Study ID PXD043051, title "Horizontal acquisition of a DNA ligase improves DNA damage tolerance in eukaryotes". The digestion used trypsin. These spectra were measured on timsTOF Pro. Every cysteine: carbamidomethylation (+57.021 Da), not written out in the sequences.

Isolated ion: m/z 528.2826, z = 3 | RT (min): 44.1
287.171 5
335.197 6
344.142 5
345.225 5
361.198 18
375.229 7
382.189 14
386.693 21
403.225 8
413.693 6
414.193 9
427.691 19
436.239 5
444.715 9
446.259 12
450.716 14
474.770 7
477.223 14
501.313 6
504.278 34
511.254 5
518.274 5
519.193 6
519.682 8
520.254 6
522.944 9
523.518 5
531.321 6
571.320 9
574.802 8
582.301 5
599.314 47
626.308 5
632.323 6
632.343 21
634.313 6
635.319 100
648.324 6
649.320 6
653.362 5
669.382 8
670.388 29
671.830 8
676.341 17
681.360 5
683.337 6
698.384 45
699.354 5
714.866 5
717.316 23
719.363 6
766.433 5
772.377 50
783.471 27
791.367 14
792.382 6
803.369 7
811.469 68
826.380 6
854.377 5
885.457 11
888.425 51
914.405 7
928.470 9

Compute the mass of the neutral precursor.
Multiplying (m/z − 1.00728) by 3 gives a neutral mass of 1581.826 Da.

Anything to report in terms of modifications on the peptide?
No, none.

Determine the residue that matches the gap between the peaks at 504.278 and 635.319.
With a residue mass of 131.040, methionine (M) matches the gap of 131.041.

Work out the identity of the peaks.
382.189 -> LHM internal; 386.693 -> y6++; 474.770 -> b8++; 504.278 -> y4; 511.254 -> b4-NH3; 571.320 -> a5; 599.314 -> b5; 635.319 -> y5; 648.324 -> b11++; 670.388 -> a6; 681.360 -> b6-NH3; 698.384 -> b6; 772.377 -> y6; 783.471 -> a7; 811.469 -> b7; 885.457 -> y7

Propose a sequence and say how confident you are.
RIEEAVLHMESLR
Confidence: 0.99
Probable co-eluting peptide: DRVWCHVWIGEK [z=3] - 446.259 -> y4; 632.343 -> y5; 717.316 -> b5; 854.377 -> b6